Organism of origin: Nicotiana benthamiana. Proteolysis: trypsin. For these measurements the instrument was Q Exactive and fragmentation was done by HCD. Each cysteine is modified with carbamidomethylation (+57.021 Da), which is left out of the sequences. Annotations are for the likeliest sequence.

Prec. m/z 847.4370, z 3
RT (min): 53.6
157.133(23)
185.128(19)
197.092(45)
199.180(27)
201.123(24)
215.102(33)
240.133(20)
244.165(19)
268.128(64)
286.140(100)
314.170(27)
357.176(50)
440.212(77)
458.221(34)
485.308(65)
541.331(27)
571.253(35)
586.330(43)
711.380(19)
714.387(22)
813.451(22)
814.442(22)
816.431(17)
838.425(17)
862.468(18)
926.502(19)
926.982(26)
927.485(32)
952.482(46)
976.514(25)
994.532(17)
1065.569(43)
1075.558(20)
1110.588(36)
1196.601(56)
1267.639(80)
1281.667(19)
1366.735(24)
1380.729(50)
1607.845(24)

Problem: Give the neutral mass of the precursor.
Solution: The calculation (m/z − 1.00728) × 3 returns 2539.289 Da.

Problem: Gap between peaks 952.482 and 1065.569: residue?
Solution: The distance between the peaks is 113.087, which fits the residue mass of leucine or isoleucine (L/I), 113.084.

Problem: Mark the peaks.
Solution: y4 (485.308) | y8 (952.482) | y9 (1065.569) | y10 (1196.601) | y11 (1267.639) | y12 (1380.729) | y15 (1607.845) | y18++ (926.982) | y19++ (976.514) | b2 (215.102) | b3 (286.140) | b4 (357.176) | b5 (458.221) | b2-H2O (197.092) | b3-H2O (268.128) | b5-H2O (440.212) | b6-H2O (571.253) | int LA-CO (157.133) | int LA (185.128) | y18++ isotope (927.485)

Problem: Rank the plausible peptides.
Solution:
1. [Acetyl]-ATAATMVSSAGGLLAMLNESHPQLK 0.99

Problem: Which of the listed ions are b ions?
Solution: b2, b3, b4 and b5.

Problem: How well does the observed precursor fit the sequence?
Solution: The error is +4.6 ppm, given a calculated m/z of 847.4331.

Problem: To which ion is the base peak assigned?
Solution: The peak at m/z 286.140 is the ion b3, which here means the first 3 residues (ATA), charge 1+.

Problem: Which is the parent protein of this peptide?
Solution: 26S proteasome non-ATPase regulatory subunit 1 homolog (LOC104216223, A0A1U7VI00, Nicotiana sylvestris), residues 2 to 26; number of other genes with the same peptide: 1.